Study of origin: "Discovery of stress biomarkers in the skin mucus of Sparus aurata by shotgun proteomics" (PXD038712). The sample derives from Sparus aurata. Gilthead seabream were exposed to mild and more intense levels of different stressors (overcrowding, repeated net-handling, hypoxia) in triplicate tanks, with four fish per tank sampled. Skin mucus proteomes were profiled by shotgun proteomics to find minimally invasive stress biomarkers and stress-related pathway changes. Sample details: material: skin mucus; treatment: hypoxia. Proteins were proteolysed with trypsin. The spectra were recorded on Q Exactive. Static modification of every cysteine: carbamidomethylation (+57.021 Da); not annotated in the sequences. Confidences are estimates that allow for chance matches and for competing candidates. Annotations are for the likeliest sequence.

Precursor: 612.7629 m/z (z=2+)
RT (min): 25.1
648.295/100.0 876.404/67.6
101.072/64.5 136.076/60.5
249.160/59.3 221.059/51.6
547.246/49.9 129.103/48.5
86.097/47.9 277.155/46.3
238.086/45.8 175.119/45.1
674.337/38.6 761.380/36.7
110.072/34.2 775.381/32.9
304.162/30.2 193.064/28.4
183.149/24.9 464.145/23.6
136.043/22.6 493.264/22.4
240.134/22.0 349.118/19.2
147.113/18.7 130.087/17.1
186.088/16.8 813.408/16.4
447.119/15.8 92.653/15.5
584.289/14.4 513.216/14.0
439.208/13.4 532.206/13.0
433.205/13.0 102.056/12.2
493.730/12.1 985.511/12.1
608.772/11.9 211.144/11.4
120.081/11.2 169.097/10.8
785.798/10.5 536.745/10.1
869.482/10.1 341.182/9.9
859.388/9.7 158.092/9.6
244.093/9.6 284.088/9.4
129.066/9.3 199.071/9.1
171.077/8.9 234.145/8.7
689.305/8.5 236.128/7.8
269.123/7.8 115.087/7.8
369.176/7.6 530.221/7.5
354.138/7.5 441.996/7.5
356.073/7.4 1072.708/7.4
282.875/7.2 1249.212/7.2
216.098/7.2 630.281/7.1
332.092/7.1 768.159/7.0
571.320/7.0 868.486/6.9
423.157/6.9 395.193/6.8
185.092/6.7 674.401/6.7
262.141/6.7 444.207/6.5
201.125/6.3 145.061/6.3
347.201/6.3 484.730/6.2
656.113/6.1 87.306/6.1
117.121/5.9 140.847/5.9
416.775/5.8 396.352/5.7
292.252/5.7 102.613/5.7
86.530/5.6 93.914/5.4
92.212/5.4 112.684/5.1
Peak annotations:
ion	m/z
immonium L/I	86.10
immonium Q	101.07
immonium E	102.06
a1	136.04
y1-NH3	158.09
y1	175.12
a2	193.06
b2	221.06
y2	304.16
b3-NH3	332.09
b3	349.12
y3	433.21
int. DLTN	444.21
b4-NH3	447.12
b4	464.15
y8-H2O^2+	493.73
y4-NH3	530.22
y4	547.25
y5-H2O	630.28
y5	648.30
y6	761.38
y7-NH3	859.39
y7	876.40
What it could be:
* M(+31.99)GQDLTNEER (confidence 85%)
* another sequence or form (confidence 15%)
Formula: C46H77N15O22S
Theoretical neutral mass: 1223.5088 Da
Precursor error: +2.0 ppm
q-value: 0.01
Protein: 14-3-3 domain-containing protein (ywhaq, A0A671YPV9)
Residues the ladder does not order: M1-G2